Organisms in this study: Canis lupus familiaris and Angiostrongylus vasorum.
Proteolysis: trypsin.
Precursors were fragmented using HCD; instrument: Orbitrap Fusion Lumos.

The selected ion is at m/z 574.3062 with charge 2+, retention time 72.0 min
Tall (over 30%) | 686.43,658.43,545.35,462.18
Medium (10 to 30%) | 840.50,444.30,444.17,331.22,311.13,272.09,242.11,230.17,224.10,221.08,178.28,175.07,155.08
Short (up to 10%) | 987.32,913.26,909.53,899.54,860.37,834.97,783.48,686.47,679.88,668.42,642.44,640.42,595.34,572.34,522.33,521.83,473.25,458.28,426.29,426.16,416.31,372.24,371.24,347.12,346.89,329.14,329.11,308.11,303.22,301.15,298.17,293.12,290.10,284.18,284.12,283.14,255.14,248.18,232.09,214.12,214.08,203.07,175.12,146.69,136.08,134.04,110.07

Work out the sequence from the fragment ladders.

The 2+ precursor ion, m/z 574.3062, has neutral mass 1146.598 Da.

y series, C-terminal residue first, counted from water plus a proton (19.018):
y1 134.04: +115.02 = D
y2 221.08: +87.04 = S
y3 308.11: +87.03 = S
y5 462.18: +154.07 = possibly G + P (order not shown)
The whole peptide (MH+) lies 685.43 above the last y ion, matching a gap that this step does not resolve

Take a proton (1.007) as the start and read the b series from the N-terminus:
b1 331.22: +330.21 = T with the terminal +229.16
b2 444.30: +113.08 = L/I
b4 686.43: +242.13 = possibly E + L/I (order not shown)
b5 783.48: +97.05 = P
b6 840.50: +57.02 = G
Step from the last b ion to MH+ less water: 289.09 = a gap that this step does not resolve

Reading, N- to C-terminus: (tmt)-TL<242.13>PGSSD (unresolved stretches are given as masses). Any L could be I.

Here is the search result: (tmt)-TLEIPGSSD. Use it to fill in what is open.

242.13 = EI (calculated 242.127)
Total: 1146.597 Da calculated, 1146.598 Da from the precursor.

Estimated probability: 99%
Assignments: b4 at 686.43, y5 at 462.18, a3 at 545.35, a4 at 658.43, y2 at 221.08, b2 at 444.30, internal PG at 155.08, b1 at 331.22, internal PGS at 242.11, cleaved tag at 230.17, internal PGS-H2O at 224.10, internal SS at 175.07, b6 at 840.50, y5-H2O at 444.17, y1 at 134.04, y4-H2O at 347.12, y2-H2O at 203.07, internal PGSS at 329.14, internal GSS-H2O at 214.08, a2 at 416.31, y3-H2O at 290.10, b4-H2O at 668.42, y3 at 308.11, b7-H2O at 909.53, a1 at 303.22, b2-H2O at 426.29, b5 at 783.48, internal GSS at 232.09